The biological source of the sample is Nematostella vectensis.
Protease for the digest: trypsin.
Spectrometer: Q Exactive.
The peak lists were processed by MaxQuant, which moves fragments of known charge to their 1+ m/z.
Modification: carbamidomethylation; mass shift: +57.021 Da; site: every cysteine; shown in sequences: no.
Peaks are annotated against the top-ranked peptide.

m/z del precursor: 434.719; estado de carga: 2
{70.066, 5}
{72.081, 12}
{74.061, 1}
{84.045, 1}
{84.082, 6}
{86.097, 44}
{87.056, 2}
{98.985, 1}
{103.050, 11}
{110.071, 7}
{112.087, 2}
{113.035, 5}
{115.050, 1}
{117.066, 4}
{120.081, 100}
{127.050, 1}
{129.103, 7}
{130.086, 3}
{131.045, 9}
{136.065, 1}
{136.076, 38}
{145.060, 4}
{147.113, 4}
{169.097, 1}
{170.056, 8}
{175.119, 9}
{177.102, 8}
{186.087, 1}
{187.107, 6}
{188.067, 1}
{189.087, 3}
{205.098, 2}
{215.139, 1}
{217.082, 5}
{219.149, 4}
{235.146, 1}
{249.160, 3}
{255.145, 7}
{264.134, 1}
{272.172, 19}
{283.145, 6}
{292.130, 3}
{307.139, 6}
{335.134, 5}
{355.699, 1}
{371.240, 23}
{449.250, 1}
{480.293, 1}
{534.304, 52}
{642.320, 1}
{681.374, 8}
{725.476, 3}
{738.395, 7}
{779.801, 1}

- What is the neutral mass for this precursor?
  It is 867.423 Da, since (m/z − 1.00728) × 2 gives that value.

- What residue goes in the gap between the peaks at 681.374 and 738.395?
  The spacing of 57.021 matches glycine (G), whose residue mass is 57.021.

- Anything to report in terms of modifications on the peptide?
  Yes, it carries carbamylation on the N-terminus.

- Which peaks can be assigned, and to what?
  70.066 is P immonium, 72.081 is V immonium, 103.050 is a1, 112.087 is R-NH3 immonium, 120.081 is F immonium, 131.045 is b1, 136.076 is Y immonium, 170.056 is b2-H2O, 175.119 is y1, 177.102 is internal GF-CO, 188.067 is b2, 205.098 is internal GF, 255.145 is y2-NH3, 272.172 is y2, 307.139 is a3, 335.134 is b3, 371.240 is y3, 534.304 is y4, 681.374 is y5, 738.395 is y6

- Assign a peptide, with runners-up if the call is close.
  1) (+43.01)-SGFYVPR, 90%

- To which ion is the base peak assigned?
  For m/z 120.081, the assignment is F immonium: the immonium ion of phenylalanine.

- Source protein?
  Uncharacterized protein (NEMVEDRAFT_v1g247592, A7SV43), residues 170 to 176.